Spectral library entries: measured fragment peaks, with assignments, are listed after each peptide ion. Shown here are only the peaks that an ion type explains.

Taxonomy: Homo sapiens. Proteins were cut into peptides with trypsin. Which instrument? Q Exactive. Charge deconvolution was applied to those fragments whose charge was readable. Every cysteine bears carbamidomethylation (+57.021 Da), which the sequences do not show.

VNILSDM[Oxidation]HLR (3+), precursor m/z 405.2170
110.071 -> 30 imm(H)
175.118 -> 69 y1
197.091 -> 17 b2-NH3
214.118 -> 45 b2
425.261 -> 15 y3
508.299 -> 14 y4-CH4SO
572.296 -> 20 y4
687.327 -> 14 y5
710.357 -> 44 y6-CH4SO
774.354 -> 100 y6
823.440 -> 40 y7-CH4SO
869.426 -> 15 y7-H2O
887.438 -> 95 y7
Conf.: high

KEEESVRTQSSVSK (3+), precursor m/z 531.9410
129.102 -> 32 y1-H2O
130.085 -> 5 y1-NH3
147.112 -> 9 y1
216.134 -> 4 y2-H2O
234.143 -> 8 y2
240.133 -> 3 b2-H2O
587.785 -> 2 b10^2
604.312 -> 3 y11^2
631.308 -> 2 b11^2
659.832 -> 2 y12-H2O^2
724.356 -> 3 b13^2
1078.575 -> 5 y10
1243.583 -> 4 b11-H2O
1336.664 -> 15 y12
1465.715 -> 18 y13
1593.798 -> 100 precursor
Conf.: high